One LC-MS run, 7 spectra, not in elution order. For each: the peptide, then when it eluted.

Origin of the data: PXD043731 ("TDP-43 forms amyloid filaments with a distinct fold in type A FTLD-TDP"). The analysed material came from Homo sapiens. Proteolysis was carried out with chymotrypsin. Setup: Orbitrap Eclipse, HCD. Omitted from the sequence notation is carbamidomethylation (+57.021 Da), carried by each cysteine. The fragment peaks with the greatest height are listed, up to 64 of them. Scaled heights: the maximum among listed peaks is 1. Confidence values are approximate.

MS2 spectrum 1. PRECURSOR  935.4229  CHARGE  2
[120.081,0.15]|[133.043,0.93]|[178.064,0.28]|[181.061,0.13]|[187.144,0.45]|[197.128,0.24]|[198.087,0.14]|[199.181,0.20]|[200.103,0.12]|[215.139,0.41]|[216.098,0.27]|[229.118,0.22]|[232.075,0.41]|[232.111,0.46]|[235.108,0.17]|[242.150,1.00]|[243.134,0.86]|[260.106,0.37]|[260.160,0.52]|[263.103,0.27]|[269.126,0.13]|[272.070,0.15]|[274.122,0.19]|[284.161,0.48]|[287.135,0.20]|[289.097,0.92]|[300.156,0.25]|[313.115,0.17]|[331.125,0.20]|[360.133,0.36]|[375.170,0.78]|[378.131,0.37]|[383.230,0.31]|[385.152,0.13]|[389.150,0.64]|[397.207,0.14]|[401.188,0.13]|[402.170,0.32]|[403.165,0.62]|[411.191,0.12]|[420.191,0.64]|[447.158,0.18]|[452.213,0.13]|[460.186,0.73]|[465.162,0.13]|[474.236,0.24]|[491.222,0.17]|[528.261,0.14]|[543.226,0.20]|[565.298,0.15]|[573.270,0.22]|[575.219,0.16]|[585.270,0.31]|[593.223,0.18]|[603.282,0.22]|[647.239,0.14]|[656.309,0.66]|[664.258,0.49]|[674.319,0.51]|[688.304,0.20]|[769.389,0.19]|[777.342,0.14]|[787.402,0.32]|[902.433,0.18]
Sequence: TLCVEAIDFDSQACQL
Certainty: 0.99
Fragment ions: 242.150 (y2-H2O) | 133.043 (imm. C(cam)) | 243.134 (y2-NH3) | 375.170 (b3) | 460.186 (int. CVEA) | 656.309 (b6-H2O) | 389.150 (int. CVE) | 420.191 (y3) | 403.165 (y3-NH3) | 260.160 (y2) | 674.319 (b6) | 187.144 (a2) | 215.139 (b2) | 378.131 (int. DFD) | 360.133 (int. QAC) | 787.402 (b7) | 585.270 (b5-H2O) | 300.156 (int. VEA) | 474.236 (b4) | 197.128 (b2-H2O) | 603.282 (b5) | 331.125 (int. DSQ) | 688.304 (y6-H2O) | 287.135 (int. SQA) | 769.389 (b7-H2O) | 902.433 (b8) | 313.115 (int. DSQ-H2O) | 120.081 (imm. F) | 269.126 (int. SQA-H2O) | 465.162 (int. DFDS)
RT: 100.6 min

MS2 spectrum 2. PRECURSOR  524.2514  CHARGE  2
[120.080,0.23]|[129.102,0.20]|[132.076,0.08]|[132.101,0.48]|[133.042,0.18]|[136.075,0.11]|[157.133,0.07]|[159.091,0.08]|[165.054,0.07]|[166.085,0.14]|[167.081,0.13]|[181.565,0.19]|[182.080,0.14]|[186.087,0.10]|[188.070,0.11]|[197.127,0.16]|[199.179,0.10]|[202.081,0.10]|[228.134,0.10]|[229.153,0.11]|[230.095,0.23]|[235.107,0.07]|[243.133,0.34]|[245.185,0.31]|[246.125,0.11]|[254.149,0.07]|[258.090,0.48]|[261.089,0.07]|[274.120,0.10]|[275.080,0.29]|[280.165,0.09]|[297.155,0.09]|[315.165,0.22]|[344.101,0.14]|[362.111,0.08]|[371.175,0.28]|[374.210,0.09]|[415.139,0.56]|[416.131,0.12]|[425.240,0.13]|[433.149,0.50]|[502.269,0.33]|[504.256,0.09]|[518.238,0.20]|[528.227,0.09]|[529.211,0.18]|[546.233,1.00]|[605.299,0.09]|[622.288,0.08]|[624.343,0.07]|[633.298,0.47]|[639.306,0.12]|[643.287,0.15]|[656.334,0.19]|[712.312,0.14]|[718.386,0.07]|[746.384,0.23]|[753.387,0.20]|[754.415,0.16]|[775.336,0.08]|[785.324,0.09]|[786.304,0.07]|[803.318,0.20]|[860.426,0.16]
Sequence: NCSALPCLL
Certainty: 0.99
Fragment ions: 546.233 (b5) | 415.139 (b4-H2O) | 433.149 (b4) | 132.101 (y1) | 502.269 (y4) | 245.185 (y2) | 275.080 (b2) | 371.175 (int. LPC) | 518.238 (a5) | 803.318 (b7) | 133.042 (imm. C(cam)) | 529.211 (b5-NH3) | 643.287 (b6) | 344.101 (b3-H2O) | 528.227 (b5-H2O) | 362.111 (b3)
RT: 92.7 min

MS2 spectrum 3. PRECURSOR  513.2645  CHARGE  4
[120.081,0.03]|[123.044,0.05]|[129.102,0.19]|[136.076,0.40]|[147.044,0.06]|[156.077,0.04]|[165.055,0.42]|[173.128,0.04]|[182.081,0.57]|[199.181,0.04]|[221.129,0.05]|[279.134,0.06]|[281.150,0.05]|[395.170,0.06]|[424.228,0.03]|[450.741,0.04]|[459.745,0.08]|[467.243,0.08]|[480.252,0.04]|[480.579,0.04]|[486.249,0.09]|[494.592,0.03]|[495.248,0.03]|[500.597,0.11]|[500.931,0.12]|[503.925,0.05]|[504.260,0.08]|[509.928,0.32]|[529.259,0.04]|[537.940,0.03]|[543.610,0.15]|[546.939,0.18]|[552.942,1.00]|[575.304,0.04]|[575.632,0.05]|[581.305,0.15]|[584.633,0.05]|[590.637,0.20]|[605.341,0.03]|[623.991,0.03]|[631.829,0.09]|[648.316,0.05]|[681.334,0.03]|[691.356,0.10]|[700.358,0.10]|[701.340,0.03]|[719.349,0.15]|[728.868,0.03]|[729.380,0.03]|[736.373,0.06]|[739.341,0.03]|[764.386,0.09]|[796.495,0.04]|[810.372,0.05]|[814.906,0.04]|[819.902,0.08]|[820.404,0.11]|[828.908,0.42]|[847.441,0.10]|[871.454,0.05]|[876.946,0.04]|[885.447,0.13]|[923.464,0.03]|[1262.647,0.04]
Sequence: TFRENAKAKTDHGAEIVY
Certainty: 0.99
Fragment ions: 552.942 (b15+++) | 182.081 (y1) | 828.908 (b15++) | 136.076 (imm. Y) | 509.928 (b14+++) | 590.637 (b16+++) | 719.349 (b6) | 885.447 (b16++) | 820.404 (b15-NH3++) | 847.441 (b7) | 700.358 (b12++) | 691.356 (b12-H2O++) | 631.829 (b11++) | 764.386 (b14++) | 486.249 (b13+++) | 819.902 (b15-H2O++) | 459.745 (b8++) | 467.243 (b12+++) | 395.170 (int. HGAE) | 281.150 (y2) | 648.316 (b5) | 221.129 (a2) | 814.906 (y15-NH3++) | 876.946 (b16-NH3++) | 450.741 (b8-H2O++) | 1262.647 (b11) | 728.868 (b13++) | 424.228 (b7++) | 120.081 (imm. F) | 701.340 (b6-H2O)
RT: 28.9 min

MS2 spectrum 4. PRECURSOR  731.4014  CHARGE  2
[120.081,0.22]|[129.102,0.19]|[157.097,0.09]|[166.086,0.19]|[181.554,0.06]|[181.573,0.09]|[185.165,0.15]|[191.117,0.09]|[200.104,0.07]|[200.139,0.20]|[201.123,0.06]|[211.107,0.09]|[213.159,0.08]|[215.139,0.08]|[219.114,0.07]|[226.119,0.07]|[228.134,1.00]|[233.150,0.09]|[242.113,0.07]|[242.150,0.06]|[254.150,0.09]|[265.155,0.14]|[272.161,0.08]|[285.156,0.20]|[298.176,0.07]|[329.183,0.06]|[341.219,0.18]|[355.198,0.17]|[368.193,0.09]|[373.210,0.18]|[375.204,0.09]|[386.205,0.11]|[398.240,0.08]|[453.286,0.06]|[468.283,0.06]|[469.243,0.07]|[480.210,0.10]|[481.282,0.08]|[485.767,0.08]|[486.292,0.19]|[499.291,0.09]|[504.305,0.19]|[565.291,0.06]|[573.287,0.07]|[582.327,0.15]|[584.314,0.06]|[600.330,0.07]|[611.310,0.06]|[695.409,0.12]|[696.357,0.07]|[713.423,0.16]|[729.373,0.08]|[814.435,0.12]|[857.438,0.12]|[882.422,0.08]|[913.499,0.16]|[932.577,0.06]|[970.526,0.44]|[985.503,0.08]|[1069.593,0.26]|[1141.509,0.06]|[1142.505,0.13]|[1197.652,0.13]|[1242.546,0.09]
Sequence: VLQKSEEVGVQVF
Certainty: 0.99
Fragment ions: 970.526 (b9) | 1069.593 (b10) | 120.081 (imm. F) | 285.156 (int. GVQ) | 166.086 (y1) | 341.219 (b3) | 913.499 (b8) | 185.165 (a2) | 265.155 (y2) | 1197.652 (b11) | 814.435 (b7) | 375.204 (y3-H2O) | 213.159 (b2) | 485.767 (b9++)
RT: 67.3 min

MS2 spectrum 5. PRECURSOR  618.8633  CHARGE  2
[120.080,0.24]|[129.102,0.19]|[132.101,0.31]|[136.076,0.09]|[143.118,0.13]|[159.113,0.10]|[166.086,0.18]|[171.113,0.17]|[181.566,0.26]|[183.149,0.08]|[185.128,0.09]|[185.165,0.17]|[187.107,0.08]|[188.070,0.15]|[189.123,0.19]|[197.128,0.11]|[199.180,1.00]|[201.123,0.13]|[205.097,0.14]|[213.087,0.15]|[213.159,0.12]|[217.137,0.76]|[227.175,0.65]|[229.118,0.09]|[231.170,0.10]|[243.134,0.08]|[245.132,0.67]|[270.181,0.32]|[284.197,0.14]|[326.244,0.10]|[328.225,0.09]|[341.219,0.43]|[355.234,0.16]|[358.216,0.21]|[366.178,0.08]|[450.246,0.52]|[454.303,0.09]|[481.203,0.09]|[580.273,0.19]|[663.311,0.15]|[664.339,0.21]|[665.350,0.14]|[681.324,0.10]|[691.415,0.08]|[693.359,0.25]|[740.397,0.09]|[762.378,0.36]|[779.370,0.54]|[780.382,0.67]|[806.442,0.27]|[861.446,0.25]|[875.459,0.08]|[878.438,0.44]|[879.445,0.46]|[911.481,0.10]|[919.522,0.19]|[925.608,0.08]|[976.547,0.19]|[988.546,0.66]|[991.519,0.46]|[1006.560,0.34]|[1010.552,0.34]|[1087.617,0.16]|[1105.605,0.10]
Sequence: IIVVEHDLSVL
Certainty: 0.99
Fragment ions: 199.180 (a2) | 988.546 (b9-H2O) | 227.175 (b2) | 1006.560 (b9) | 1010.552 (y9) | 132.101 (y1) | 806.442 (b7) | 919.522 (b8) | 1087.617 (b10-H2O) | 213.159 (y2-H2O) | 326.244 (b3) | 231.170 (y2) | 911.481 (y8) | 481.203 (int. VEHD) | 691.415 (b6) | 366.178 (int. VEH)
RT: 92.4 min

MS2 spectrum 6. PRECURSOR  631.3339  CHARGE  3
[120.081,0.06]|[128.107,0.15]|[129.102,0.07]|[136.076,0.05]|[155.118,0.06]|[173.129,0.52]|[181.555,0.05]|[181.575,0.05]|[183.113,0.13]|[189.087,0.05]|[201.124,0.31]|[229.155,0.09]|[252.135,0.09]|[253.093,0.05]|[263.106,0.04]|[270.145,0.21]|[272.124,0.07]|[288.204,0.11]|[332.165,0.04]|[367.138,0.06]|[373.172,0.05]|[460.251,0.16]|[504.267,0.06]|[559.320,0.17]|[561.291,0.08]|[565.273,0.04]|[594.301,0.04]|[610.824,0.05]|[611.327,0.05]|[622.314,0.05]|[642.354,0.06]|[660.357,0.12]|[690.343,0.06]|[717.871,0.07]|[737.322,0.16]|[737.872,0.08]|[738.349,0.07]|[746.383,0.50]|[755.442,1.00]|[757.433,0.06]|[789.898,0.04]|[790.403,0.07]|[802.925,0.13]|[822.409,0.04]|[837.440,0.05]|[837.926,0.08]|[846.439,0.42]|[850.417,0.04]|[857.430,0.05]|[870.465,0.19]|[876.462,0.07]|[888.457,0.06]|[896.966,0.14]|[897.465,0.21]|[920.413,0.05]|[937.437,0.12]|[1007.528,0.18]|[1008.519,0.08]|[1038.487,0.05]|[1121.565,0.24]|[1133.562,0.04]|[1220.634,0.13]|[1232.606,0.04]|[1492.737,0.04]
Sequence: VTSIGDVVNHDPVVGDRL
Certainty: 0.99
Fragment ions: 755.442 (y7) | 173.129 (a2) | 746.383 (y14++) | 846.439 (y16++) | 201.124 (b2) | 1121.565 (y10) | 897.465 (y17++ isotope) | 270.145 (b3-H2O) | 870.465 (y8) | 1007.528 (y9) | 559.320 (y5) | 460.251 (y4) | 896.966 (y17++) | 802.925 (y15++) | 183.113 (b2-H2O) | 1220.634 (y11) | 660.357 (y12++) | 288.204 (y2) | 561.291 (y10++) | 737.872 (y14-NH3++) | 837.926 (y16-NH3++) | 272.124 (int. GDV) | 717.871 (y13++) | 888.457 (y17-NH3++) | 367.138 (int. NHD) | 504.267 (y9++) | 373.172 (int. SIGD) | 611.327 (y11++ isotope) | 610.824 (y11++) | 837.440 (y16-H2O++) | 253.093 (int. HD) | 189.087 (int. TS)
RT: 75.8 min

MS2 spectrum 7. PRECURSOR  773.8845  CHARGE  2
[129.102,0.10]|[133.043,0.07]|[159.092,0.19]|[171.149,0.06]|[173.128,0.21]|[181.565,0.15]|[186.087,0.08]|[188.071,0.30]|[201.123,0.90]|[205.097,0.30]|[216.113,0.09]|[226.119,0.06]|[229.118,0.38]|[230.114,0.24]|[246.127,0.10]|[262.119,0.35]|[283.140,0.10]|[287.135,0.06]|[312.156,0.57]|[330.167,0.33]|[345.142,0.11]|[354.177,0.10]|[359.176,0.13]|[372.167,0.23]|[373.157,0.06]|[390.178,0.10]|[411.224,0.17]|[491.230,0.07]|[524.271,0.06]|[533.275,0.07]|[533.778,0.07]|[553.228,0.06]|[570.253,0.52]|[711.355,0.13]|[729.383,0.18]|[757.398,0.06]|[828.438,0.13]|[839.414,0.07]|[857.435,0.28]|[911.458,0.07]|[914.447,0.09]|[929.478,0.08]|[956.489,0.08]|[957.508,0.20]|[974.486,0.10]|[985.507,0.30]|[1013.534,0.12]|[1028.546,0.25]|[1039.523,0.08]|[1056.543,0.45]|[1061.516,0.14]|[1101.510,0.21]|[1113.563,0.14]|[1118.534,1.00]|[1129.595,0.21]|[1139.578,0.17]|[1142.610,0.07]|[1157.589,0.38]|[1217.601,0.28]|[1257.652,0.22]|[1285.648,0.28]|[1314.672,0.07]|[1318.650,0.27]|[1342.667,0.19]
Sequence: DITVGSRQQATQGW
Certainty: 0.99
Fragment ions: 1118.534 (y10) | 201.123 (a2) | 312.156 (b3-H2O) | 1056.543 (b10) | 1157.589 (b11) | 229.118 (b2) | 262.119 (y2) | 330.167 (b3) | 205.097 (y1) | 985.507 (b9) | 1217.601 (y11) | 1285.648 (b12) | 1318.650 (y12) | 1028.546 (a10) | 230.114 (int. TQ) | 372.167 (y3-H2O) | 1257.652 (a12) | 1101.510 (y10-NH3) | 1129.595 (a11) | 957.508 (a9) | 159.092 (imm. W) | 1342.667 (b13) | 729.383 (b7) | 411.224 (b4-H2O) | 1139.578 (b11-H2O) | 1061.516 (y9) | 390.178 (y3) | 974.486 (y8) | 186.087 (int. QG) | 1039.523 (b10-NH3) | 491.230 (y4) | 1314.672 (a13) | 287.135 (int. TQG)
RT: 52.3 min